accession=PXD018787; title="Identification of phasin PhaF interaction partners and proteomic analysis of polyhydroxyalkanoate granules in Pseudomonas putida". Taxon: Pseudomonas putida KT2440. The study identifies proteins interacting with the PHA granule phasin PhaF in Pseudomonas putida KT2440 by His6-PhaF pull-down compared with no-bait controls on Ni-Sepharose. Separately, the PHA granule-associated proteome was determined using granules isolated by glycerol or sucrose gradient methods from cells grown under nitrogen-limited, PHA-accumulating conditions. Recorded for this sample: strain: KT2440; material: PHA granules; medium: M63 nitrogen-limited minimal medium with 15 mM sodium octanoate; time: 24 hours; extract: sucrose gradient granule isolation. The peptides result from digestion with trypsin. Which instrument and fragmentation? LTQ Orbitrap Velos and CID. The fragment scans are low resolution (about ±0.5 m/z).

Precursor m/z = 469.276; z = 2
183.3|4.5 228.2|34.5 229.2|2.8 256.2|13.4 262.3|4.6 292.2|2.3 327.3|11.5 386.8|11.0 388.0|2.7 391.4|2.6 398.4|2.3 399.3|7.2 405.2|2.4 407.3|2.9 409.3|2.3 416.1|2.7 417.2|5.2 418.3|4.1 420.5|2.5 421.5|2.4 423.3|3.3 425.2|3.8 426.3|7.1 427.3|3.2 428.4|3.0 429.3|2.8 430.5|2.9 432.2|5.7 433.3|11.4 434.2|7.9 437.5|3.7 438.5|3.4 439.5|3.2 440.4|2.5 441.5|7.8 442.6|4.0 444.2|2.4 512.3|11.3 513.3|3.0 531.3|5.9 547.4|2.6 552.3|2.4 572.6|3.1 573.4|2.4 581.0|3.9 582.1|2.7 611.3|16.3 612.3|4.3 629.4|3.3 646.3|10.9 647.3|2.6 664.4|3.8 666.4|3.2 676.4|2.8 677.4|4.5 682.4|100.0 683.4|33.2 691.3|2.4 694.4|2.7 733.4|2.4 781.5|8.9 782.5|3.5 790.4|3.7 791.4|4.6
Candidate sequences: {"(+57.02)-VVAVLHDK": "favoured"}
Assignments: 228.2 [a2]; 256.2 [b2]; 262.3 [y2]; 327.3 [b3]; 399.3 [y3]; 426.3 [b4]; 512.3 [y4]; 513.3 [y4 iso1]; 611.3 [y5]; 612.3 [y5 iso1]; 664.4 [y6-H2O]; 676.4 [b6]; 682.4 [y6]; 683.4 [y6 iso1]; 781.5 [y7]; 782.5 [y7 iso1]; 791.4 [b7]